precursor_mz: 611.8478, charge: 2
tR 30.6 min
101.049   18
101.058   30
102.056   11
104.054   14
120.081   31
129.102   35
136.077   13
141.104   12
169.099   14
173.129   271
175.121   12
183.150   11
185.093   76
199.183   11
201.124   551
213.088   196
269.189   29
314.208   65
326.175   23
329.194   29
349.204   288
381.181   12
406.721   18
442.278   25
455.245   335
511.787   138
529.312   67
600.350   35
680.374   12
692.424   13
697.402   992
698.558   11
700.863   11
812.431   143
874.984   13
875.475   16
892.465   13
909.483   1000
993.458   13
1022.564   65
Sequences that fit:
1. SLLPDPASLGPR (99%)
Modifications: none | Formula: C54H91N15O17 | Calculated mass: 1221.6717 Da | Intensity explained: 94% | Bonds covered: 9 of 11 | Residues the ladder does not order: S1-L2, G10-P11
Marked peaks:
| m/z | ion |
|---|---|
| 909.48 | y9 |
| 697.40 | y7 |
| 201.12 | b2 |
| 455.25 | y9++ |
| 349.20 | y7++ |
| 173.13 | a2 |
| 213.09 | int(PD) |
| 812.43 | y8 |
| 511.79 | y10++ |
| 185.09 | int(PD-CO) |
| 529.31 | y5 |
| 1022.56 | y10 |
| 314.21 | b3 |
| 600.35 | y6 |
| 329.19 | y3 |
| 442.28 | y4 |
| 326.18 | int(LPD) |
| 406.72 | y8++ |
| 169.10 | int(PA) |
| 892.47 | y9-NH3 |
| 680.37 | y7-NH3 |
| 175.12 | y1 |
| 381.18 | int(PDPA) |
| 141.10 | int(PA-CO) |

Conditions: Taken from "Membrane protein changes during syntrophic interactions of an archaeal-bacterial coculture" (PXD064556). Species in the dataset: Nitratidesulfovibrio vulgaris str. Hildenborough and Methanococcus maripaludis S2. Sample conditions: material: whole cells; medium: CCMA medium, anaerobic, 37 °C; time: stationary phase. Digestion protease: trypsin. Instrument and fragmentation method: Orbitrap Exploris 480, HCD.